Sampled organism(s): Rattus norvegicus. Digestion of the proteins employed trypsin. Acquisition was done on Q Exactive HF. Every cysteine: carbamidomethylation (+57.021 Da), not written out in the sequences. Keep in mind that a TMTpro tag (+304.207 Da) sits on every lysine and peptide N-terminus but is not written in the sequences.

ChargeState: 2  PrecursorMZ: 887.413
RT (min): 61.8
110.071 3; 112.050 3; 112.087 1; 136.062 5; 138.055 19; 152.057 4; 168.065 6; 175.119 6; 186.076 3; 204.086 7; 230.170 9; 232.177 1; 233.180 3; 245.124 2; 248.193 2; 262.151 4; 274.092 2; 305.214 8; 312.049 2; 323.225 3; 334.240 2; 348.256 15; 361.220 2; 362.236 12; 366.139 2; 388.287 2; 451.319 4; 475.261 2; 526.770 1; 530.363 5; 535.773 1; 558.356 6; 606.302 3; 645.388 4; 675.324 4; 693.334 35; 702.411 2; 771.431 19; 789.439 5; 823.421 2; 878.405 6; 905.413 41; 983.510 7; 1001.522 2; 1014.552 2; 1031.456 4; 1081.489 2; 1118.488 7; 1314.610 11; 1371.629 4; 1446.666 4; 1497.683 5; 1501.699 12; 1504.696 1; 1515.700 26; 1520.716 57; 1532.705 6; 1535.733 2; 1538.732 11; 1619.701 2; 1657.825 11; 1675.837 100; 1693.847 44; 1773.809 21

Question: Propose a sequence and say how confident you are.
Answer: GPVSGS[Phospho]PDSMNVSR (confidence 0.99)

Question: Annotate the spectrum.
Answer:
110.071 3 [unknown]; 112.050 3 [unknown]; 112.087 1 [immonium R-NH3]; 136.062 5 [unknown]; 138.055 19 [unknown]; 152.057 4 [unknown]; 168.065 6 [unknown]; 175.119 6 [y1]; 186.076 3 [unknown]; 204.086 7 [unknown]; 230.170 9 [unknown]; 232.177 1 [unknown]; 233.180 3 [unknown]; 245.124 2 [y2-NH3]; 248.193 2 [unknown]; 262.151 4 [y2]; 274.092 2 [unknown]; 305.214 8 [tag ion]; 312.049 2 [unknown]; 323.225 3 [unknown]; 334.240 2 [a1]; 348.256 15 [unknown]; 361.220 2 [y3]; 362.236 12 [b1]; 366.139 2 [unknown]; 388.287 2 [unknown]; 451.319 4 [unknown]; 475.261 2 [y4]; 526.770 1 [unknown]; 530.363 5 [a3]; 535.773 1 [unknown]; 558.356 6 [b3]; 606.302 3 [y5]; 645.388 4 [b4]; 675.324 4 [y6-H2O]; 693.334 35 [y6]; 702.411 2 [b5]; 771.431 19 [b6-H3PO4]; 789.439 5 [unknown]; 823.421 2 [unknown]; 878.405 6 [parent-H2O(2+)]; 905.413 41 [y8]; 983.510 7 [b8-H3PO4]; 1001.522 2 [unknown]; 1014.552 2 [unknown]; 1031.456 4 [y10-H3PO4]; 1081.489 2 [b8]; 1118.488 7 [y11-H3PO4]; 1314.610 11 [y13-H3PO4]; 1371.629 4 [unknown]; 1446.666 4 [unknown]; 1497.683 5 [unknown]; 1501.699 12 [unknown]; 1504.696 1 [unknown]; 1515.700 26 [unknown]; 1520.716 57 [unknown]; 1532.705 6 [unknown]; 1535.733 2 [unknown]; 1538.732 11 [unknown]; 1619.701 2 [unknown]; 1657.825 11 [unknown]; 1675.837 100 [unknown]; 1693.847 44 [unknown]; 1773.809 21 [parent]